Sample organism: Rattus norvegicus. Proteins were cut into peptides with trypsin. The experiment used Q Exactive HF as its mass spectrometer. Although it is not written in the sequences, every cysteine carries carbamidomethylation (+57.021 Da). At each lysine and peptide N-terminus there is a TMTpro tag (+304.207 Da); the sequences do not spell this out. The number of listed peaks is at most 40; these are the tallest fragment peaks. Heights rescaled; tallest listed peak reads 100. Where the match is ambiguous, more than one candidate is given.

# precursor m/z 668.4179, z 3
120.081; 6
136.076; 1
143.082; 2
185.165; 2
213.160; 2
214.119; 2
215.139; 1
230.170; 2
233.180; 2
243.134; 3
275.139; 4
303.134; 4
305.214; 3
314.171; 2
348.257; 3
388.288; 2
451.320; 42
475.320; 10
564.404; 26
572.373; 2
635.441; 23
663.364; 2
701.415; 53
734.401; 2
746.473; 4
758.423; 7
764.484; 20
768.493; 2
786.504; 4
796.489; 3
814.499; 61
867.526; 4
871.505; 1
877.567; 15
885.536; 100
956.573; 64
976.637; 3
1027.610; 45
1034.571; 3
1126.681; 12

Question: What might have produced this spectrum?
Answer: GLPEIAAAVLEALK (secure, 99%)

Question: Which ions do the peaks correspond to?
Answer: y1 at 451.32 | y2 at 564.40 | y3 at 635.44 | y4 at 764.48 | y5 at 877.57 | y6 at 976.64 | b2 at 475.32 | b3 at 572.37 | b4 at 701.42 | b5 at 814.50 | b6 at 885.54 | b7 at 956.57 | b8 at 1027.61 | b9 at 1126.68 | y4-H2O at 746.47 | b5-H2O at 796.49 | b6-H2O at 867.53 | a5 at 786.50 | int AA at 143.08 | int VL-CO at 185.17 | int VL at 213.16 | int AAA at 214.12 | int EI-CO at 215.14 | int EI at 243.13 | int EIA at 314.17 | intact tag at 305.21

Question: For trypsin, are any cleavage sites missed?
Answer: There are none.

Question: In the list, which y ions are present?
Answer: y1, y2, y3, y4, y5 and y6.

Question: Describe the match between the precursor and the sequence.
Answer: The calculated value is m/z 668.4181, and the resulting error is -0.2 ppm.

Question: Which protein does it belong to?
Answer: Probable gluconokinase (Idnk, Q32PY9), residues 172 to 185.